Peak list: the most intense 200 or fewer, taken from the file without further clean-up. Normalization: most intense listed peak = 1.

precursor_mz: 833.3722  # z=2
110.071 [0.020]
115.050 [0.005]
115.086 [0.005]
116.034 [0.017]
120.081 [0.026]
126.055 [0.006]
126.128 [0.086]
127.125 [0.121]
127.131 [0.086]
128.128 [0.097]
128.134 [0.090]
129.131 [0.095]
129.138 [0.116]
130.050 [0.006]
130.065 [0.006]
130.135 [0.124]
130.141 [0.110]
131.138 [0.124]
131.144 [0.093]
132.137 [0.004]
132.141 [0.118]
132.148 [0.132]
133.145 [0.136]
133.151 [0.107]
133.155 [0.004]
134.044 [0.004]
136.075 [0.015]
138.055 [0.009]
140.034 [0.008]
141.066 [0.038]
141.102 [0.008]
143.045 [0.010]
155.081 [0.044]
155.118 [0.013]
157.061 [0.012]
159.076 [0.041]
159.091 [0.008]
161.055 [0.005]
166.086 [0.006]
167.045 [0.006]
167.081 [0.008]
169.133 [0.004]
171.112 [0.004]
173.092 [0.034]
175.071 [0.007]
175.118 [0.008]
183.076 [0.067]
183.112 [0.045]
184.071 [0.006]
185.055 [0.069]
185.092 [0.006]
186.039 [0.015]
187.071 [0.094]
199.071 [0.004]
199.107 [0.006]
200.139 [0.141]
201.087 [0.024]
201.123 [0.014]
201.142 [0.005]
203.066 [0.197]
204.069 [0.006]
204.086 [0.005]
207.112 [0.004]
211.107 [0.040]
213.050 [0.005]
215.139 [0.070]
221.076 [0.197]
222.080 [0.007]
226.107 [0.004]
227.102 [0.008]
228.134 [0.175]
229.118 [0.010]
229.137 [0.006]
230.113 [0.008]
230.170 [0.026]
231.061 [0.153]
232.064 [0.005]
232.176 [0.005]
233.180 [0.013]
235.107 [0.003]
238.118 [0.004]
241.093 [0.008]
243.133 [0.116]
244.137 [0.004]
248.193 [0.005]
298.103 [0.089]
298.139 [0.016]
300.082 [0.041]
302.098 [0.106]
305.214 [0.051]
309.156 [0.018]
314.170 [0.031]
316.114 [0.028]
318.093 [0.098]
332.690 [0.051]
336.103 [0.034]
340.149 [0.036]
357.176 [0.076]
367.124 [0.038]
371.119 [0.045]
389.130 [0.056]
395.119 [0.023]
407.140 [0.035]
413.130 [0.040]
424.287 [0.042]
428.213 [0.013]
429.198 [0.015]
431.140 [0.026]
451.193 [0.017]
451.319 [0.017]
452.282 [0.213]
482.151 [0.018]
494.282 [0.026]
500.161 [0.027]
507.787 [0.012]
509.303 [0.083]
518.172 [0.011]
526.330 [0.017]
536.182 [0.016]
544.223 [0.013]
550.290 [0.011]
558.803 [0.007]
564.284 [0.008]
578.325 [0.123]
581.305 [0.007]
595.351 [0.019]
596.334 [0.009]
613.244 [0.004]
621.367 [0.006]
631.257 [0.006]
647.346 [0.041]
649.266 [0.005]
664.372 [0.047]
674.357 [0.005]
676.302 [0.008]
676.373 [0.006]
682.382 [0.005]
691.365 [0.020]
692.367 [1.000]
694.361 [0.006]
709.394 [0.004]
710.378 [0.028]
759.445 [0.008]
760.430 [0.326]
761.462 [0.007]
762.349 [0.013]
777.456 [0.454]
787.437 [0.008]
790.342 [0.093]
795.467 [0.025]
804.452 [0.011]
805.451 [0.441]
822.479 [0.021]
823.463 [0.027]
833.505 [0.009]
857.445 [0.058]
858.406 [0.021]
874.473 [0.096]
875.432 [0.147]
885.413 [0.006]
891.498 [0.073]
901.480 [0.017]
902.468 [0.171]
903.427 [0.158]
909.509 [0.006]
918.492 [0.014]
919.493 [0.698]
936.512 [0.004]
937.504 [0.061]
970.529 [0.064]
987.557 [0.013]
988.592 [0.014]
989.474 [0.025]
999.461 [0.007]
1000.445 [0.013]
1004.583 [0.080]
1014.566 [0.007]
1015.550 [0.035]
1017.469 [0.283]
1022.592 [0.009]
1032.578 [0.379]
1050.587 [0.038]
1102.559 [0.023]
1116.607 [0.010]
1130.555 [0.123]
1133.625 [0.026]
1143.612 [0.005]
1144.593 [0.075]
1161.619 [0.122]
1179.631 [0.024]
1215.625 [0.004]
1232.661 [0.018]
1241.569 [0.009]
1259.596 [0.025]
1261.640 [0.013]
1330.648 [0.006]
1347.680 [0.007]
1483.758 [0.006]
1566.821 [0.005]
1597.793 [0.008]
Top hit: (tmtpro)-FGS(ph)NINLEADDS
Match confidence: 0.99
Calculated monoisotopic mass: 1664.7256 Da | Measured neutral mass: 1664.730 Da | Residues whose order the peaks leave open: D11-S12
Fragment matches: [(221.076, "y2"), (336.103, "y3"), (407.140, "y4"), (536.182, "y5"), (649.266, "y6"), (452.282, "b1"), (509.303, "b2"), (676.302, "b3"), (790.342, "b4"), (903.427, "b5"), (1017.469, "b6"), (1130.555, "b7"), (1259.596, "b8"), (203.066, "y2-H2O"), (318.093, "y3-H2O"), (389.130, "y4-H2O"), (518.172, "y5-H2O"), (631.257, "y6-H2O"), (578.325, "b3-H3PO4"), (692.367, "b4-H3PO4"), (805.451, "b5-H3PO4"), (885.413, "b5-H2O"), (919.493, "b6-H3PO4"), (999.461, "b6-H2O"), (1000.445, "b6-NH3"), (1032.578, "b7-H3PO4"), (1161.619, "b8-H3PO4"), (1232.661, "b9-H3PO4"), (1347.680, "b10-H3PO4"), (424.287, "a1"), (762.349, "a4"), (875.432, "a5"), (989.474, "a6"), (1102.559, "a7"), (159.076, "internal AD-CO"), (173.092, "internal EA-CO"), (183.076, "internal EA-H2O"), (187.071, "internal AD"), (200.139, "internal NI-CO"), (201.087, "internal EA"), (215.139, "internal LE-CO"), (228.134, "internal NI"), (231.061, "internal DD"), (243.133, "internal LE"), (298.103, "internal EAD-H2O"), (302.098, "internal ADD"), (314.170, "internal LEA"), (316.114, "internal EAD"), (357.176, "internal NLE"), (428.213, "internal NLEA"), (429.198, "internal LEAD"), (431.140, "internal EADD"), (120.081, "immonium F"), (305.214, "whole tag"), (126.128, "reporter"), (127.125, "reporter"), (127.131, "reporter"), (128.128, "reporter"), (128.134, "reporter"), (129.131, "reporter"), (129.138, "reporter"), (130.135, "reporter"), (130.141, "reporter"), (131.138, "reporter"), (131.144, "reporter"), (132.137, "reporter"), (132.141, "reporter"), (132.148, "reporter"), (133.145, "reporter"), (133.151, "reporter"), (133.155, "reporter"), (201.142, "internal NI-CO M+1"), (204.069, "y2-H2O M+1"), (222.080, "y2 M+1"), (229.137, "internal NI M+1"), (232.064, "internal DD M+1"), (244.137, "internal LE M+1")]

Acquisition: Origin (species): Rattus norvegicus. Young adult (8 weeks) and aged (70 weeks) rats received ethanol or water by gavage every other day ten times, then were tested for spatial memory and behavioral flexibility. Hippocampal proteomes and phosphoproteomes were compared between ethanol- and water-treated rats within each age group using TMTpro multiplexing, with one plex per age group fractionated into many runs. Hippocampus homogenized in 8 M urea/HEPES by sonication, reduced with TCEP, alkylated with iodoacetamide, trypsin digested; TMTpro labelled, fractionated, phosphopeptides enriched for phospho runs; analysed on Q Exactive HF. Sample conditions: material: hippocampus; time: aged (70 weeks old at start); extract: phosphopeptide enrichment; tmt mix: ethanol gavage and water gavage rats; fraction: 5. Enzyme: trypsin. Acquired on Q Exactive HF.